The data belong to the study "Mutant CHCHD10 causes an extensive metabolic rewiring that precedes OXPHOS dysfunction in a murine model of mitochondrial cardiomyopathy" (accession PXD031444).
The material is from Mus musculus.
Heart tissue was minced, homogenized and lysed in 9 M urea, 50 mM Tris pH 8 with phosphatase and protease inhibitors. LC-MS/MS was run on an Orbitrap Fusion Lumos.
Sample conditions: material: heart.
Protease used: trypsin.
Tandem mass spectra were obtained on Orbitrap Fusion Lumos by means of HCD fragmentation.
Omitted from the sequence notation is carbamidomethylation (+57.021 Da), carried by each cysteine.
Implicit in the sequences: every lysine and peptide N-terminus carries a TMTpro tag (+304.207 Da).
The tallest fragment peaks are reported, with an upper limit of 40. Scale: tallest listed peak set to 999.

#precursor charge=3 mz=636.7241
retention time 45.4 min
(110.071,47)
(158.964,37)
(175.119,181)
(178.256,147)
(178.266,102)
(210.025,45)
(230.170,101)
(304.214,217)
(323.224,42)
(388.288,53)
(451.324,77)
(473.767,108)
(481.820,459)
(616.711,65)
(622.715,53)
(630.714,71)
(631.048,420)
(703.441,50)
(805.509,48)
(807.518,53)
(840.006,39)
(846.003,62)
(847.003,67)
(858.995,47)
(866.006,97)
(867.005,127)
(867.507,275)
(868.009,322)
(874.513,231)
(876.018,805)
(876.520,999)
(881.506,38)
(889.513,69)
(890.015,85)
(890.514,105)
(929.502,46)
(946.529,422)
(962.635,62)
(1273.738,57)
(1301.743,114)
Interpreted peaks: y5++ = 481.82, b5 = 946.53, parent-NH3+++ = 631.05, y2++ = 304.21, y1 = 175.12, b8 = 1301.74, b5++ = 473.77, parent-H2O+++ = 630.71, y5 = 962.64, a8 = 1273.74, b3 = 703.44, b5-NH3 = 929.50
Hits: {"RIEQDLLEKR": 0.90}
Calculated mass: 1907.1449 Da
Backbone bonds with an ion: 4 of 9
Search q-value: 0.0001
Stretches of unproven order: R1-E3, Q4-D5, L6-E8